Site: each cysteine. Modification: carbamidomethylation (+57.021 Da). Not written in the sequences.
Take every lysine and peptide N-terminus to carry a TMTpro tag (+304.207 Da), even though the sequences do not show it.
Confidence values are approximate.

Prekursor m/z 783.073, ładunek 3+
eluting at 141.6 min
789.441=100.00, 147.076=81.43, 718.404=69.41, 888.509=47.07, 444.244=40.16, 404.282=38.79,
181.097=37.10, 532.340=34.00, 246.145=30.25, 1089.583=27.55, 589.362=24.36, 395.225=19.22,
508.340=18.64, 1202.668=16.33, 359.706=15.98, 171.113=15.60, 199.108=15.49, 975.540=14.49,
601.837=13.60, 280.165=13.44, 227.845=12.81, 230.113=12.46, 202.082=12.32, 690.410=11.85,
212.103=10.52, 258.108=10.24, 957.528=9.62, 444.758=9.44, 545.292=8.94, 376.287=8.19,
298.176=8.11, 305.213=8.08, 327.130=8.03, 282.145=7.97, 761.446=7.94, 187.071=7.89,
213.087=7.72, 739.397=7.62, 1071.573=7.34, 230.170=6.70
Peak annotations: {"y1": 147.08, "internal AV": 171.11, "internal TP-H2O": 181.10, "internal GE": 187.07, "internal TP": 199.11, "internal SN": 202.08, "internal TQ-H2O": 212.10, "internal TQ": 230.11, "y2": 246.15, "internal QE": 258.11, "internal PTV-H2O": 280.17, "internal PTV": 298.18, "whole tag": 305.21, "a1": 376.29, "b1": 404.28, "y4": 444.24, "b2": 532.34, "y5": 545.29, "b3": 589.36, "a4": 690.41, "b4": 718.40, "a5": 761.45, "b5": 789.44, "b6": 888.51, "b7-H2O": 957.53, "b7": 975.54, "b8-H2O": 1071.57, "b8": 1089.58, "b9": 1202.67}
Matches:
1. VQGEAVSNIQENTQTPTVQ (0.99)
Formula: C92[13C]7H164N26[15N]2O37
Monoisotopic mass: 2346.1988 Da
Bonds covered: 13 of 18
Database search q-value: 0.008
Observed mass: 2346.197 Da
Specificity: one end was not made by the enzyme
Stretches of unproven order: Q10-Q14, P16-T17

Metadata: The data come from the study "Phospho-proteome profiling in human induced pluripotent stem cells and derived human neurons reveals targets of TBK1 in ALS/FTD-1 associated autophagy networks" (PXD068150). Sample: Homo sapiens. Experimental condition: method: TMTpro 18-plex, Orbitrap HCD MS2. The proteins were cleaved with trypsin. MS/MS fragmentation: HCD.